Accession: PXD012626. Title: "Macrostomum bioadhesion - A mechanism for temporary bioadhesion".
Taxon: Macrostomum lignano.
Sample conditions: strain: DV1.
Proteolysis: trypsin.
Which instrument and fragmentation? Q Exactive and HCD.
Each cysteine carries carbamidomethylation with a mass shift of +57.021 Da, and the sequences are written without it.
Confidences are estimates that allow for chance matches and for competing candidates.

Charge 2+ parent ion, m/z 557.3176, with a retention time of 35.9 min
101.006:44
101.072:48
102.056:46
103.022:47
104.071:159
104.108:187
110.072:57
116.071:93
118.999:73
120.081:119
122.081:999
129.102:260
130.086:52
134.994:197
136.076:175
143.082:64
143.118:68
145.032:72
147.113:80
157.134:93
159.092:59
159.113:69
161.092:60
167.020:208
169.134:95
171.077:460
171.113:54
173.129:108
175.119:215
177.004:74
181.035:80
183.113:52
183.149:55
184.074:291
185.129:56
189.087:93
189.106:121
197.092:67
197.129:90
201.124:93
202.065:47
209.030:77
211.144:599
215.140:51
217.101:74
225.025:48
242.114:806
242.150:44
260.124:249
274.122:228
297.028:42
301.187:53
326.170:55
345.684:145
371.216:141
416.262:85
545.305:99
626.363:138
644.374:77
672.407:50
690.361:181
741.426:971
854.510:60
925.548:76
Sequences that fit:
1) STALPVELQR [0.99]
Theoretical neutral mass: 1112.6190 Da
Explained intensity: 38%
Bond coverage: 7 of 9
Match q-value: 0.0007
Measured neutral mass: 1112.621 Da
Labelled peaks: y1 (175.12), y3 (416.26), y4 (545.31), y5 (644.37), y6 (741.43), y6++ (371.22), y7 (854.51), y8 (925.55), b2 (189.09), b3 (260.12), y5-H2O (626.36), b2-H2O (171.08), b3-H2O (242.11), a2 (161.09), internal PVE (326.17), Imm-Q (101.07), Imm-E (102.06)